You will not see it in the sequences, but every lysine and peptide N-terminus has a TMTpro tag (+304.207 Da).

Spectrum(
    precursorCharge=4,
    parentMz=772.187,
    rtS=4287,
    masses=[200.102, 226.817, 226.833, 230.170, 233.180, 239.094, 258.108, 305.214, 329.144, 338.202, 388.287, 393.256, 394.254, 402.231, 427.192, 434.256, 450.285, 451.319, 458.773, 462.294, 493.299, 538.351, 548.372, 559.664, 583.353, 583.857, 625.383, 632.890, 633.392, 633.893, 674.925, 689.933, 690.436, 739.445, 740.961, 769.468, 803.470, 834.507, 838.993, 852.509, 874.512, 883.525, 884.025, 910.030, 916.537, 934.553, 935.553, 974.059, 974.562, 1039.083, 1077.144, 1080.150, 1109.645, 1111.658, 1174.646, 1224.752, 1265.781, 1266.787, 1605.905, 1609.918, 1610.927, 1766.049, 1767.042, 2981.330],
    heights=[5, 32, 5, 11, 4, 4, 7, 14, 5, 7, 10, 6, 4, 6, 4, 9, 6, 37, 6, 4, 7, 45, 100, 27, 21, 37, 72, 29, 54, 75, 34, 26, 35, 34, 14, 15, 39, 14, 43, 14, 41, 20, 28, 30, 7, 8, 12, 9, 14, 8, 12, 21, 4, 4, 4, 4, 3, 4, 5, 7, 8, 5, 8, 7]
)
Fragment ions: y1 +K 451.319; y2 +S 538.351; y3 +S 625.383; y5 +NL 852.509; b1 +E 434.256; b5 916.537; b6++ +K 674.925; b7++ +E 739.445; b9++ +QA 838.993; b10++ +A 874.512; b11++ +A 910.030; b12++ +Q 974.059; b16++ 1174.646; internal EQA 329.144; intact tag 305.214; b12++ isotope 974.562
Matches: {"ELQQLKEQAAAQESANLSSK": 0.99}
Mods: only the fixed ones
Monoisotopic mass: 3084.7237 Da
Bond coverage: 13 of 19
Residues whose order the peaks leave open: L2-L5, Q8-A9, E13-A15

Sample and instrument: Digest: trypsin. The spectra were recorded on Orbitrap Fusion Lumos.